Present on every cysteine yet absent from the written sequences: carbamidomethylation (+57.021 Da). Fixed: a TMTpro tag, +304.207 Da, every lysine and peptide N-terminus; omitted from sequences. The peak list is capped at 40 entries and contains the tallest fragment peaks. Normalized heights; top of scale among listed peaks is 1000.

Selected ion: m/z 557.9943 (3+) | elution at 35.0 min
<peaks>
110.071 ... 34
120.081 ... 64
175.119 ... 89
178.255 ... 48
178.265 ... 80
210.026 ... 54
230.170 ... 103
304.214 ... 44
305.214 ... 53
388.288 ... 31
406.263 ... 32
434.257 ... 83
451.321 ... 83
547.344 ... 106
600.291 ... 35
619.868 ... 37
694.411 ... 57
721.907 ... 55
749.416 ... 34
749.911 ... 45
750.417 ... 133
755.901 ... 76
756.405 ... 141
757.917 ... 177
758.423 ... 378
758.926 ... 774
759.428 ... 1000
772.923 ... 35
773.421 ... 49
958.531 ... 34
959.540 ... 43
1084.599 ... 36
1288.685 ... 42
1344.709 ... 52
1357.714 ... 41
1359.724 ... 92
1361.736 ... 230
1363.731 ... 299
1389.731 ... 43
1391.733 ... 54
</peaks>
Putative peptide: EIFQNEKR - 90%
Mods: only the fixed ones
Elemental formula: C62[13C]14H124N16[15N]4O21
Mass error: +0.6 ppm
Explained intensity: 12%
Measured neutral mass: 1670.961 Da
Order taken from the database: Q4-E6
Peaks accounted for:
| m/z | ion |
|---|---|
| 175.119 | y1 |
| 304.214 | y2^2 |
| 619.868 | y7^2 |
| 434.257 | b1 |
| 547.344 | b2 |
| 694.411 | b3 |
| 406.263 | a1 |
| 120.081 | Imm-F |
| 305.214 | tag ion |

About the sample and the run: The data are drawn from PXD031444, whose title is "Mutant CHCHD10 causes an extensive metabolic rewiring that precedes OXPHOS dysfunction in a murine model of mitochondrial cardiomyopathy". In terms of species, the sample is from Mus musculus. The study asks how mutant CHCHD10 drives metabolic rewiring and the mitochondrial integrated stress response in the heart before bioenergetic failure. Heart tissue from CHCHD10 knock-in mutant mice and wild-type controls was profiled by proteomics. Experimental condition: material: heart. The protease used was trypsin. Note that the data were acquired on Orbitrap Fusion Lumos with HCD fragmentation.